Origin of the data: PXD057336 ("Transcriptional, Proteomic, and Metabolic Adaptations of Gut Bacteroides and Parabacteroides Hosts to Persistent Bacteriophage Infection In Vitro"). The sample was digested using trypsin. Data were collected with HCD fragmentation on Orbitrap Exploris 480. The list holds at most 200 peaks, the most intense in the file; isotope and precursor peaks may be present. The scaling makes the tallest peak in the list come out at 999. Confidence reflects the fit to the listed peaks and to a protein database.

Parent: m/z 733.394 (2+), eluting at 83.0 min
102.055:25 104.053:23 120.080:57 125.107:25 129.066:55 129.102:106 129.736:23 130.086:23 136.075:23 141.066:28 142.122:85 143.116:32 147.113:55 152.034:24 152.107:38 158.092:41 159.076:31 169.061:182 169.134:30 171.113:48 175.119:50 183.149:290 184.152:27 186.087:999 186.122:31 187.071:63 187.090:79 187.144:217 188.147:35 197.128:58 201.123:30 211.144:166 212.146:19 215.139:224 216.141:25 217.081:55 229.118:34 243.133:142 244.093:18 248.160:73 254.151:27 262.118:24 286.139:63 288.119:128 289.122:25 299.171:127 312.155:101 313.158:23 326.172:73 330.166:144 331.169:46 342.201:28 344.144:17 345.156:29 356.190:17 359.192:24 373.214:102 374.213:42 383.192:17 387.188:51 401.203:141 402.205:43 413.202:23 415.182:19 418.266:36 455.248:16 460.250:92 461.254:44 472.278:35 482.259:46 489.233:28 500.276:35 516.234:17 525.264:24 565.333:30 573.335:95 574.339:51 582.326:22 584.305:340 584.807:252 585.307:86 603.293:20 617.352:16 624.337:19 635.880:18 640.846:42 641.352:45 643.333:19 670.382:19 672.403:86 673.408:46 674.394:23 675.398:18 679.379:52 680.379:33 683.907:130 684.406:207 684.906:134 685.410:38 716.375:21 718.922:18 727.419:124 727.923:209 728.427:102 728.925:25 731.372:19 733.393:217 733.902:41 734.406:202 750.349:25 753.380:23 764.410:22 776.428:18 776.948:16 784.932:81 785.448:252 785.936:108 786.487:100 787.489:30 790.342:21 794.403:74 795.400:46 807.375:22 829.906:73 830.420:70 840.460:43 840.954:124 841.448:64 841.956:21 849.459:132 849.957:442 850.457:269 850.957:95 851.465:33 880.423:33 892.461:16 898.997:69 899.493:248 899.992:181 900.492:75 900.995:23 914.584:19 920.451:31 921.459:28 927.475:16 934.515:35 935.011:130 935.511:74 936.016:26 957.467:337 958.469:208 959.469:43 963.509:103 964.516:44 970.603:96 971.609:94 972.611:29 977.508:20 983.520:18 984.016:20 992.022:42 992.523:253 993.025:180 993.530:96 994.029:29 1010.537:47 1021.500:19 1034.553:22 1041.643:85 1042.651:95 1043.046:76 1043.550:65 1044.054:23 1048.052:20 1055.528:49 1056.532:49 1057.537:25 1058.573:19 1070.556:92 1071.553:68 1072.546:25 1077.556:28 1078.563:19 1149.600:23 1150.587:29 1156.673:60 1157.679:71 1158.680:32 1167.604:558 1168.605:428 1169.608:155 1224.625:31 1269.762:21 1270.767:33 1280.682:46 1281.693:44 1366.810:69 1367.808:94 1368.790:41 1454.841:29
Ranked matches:
1. GQLPIYDNFGITK (0.90)
Intensity explained: 31%
Bonds covered: 10 of 12
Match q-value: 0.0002
Order not shown by the fragments: G1-Q2, G10-I11
Peak identities:
m/z 147.11: y1+
m/z 248.16: y2+
m/z 418.27: y4+
m/z 565.33: y5+
m/z 679.38: y6+
m/z 794.40: y7+
m/z 957.47: y8+
m/z 1070.56: y9+
m/z 1167.60: y10+
m/z 584.31: y10++
m/z 1280.68: y11+
m/z 640.85: y11++
m/z 186.09: b2+
m/z 299.17: b3+
m/z 129.10: y1-H2O+
m/z 130.09: y1-NH3+
m/z 1149.60: y10-H2O+
m/z 1150.59: y10-NH3+
m/z 169.06: b2-NH3+
m/z 158.09: a2+
m/z 489.23: internal PIYD
m/z 750.35: internal PIYDNF
m/z 120.08: immonium F
m/z 136.08: immonium Y
m/z 187.09: b2+ 13C
m/z 584.81: y10++ 13C
m/z 585.31: y10++ 13C2
m/z 641.35: y11++ 13C
m/z 680.38: y6+ 13C
m/z 795.40: y7+ 13C
m/z 958.47: y8+ 13C
m/z 959.47: y8+ 13C2
m/z 1071.55: y9+ 13C
m/z 1168.61: y10+ 13C
m/z 1169.61: y10+ 13C2
m/z 1281.69: y11+ 13C
Apparently also in the isolation window: LTDAVEDSPLDAGKLVLSPTR/3 at m/z 733.06, with y1+ 175.12, b2+ 215.14, b3+ 330.17, b4+ 401.20, y4+ 460.25, y5+ 573.34, y6+ 672.40, y9+ 970.60, y10+ 1041.64, y11+ 1156.67, y13+ 1366.81